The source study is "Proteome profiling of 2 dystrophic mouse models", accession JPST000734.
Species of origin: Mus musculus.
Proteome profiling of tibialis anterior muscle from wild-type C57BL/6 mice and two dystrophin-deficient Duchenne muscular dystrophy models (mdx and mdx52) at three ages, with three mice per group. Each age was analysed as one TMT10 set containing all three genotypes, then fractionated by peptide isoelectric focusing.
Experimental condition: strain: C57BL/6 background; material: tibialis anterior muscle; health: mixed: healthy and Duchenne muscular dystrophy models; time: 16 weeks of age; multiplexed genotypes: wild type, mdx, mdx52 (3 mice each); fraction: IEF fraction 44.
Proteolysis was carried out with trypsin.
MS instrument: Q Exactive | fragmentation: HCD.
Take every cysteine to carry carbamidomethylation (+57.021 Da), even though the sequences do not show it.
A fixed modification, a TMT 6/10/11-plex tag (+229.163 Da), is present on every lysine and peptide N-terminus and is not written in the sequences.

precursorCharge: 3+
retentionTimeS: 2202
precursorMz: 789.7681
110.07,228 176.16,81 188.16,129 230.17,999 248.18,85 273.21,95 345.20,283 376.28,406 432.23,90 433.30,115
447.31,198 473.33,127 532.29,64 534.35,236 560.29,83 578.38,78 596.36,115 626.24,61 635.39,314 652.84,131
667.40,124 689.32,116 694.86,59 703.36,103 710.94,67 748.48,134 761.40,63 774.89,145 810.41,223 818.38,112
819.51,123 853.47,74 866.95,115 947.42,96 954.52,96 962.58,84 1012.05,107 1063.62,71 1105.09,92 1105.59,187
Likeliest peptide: DSQEEEKTE(me)ALTSAK
ID confidence: 90%
Modifications: methylation on E9
Calculated mass: 2366.2785 Da
Matched intensity: 70%
Bonds covered: 14 of 14
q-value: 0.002
Observed mass: 2366.282 Da
Stretches of unproven order: none
Assignments: intact tag at 230.17; b1 at 345.20; y1 at 376.28; b2 at 432.23; y2 at 447.31; a3 at 532.29; y3 at 534.35; b3 at 560.29; y4 at 635.39; b7^2 at 652.84; b4 at 689.32; b8^2 at 703.36; y9^2 at 710.94; y5 at 748.48; b9^2 at 774.89; b10^2 at 810.41; b5 at 818.38; y6 at 819.51; b11^2 at 866.95; b6 at 947.42; y7 at 962.58; y14^2 at 1012.05; y8 at 1063.62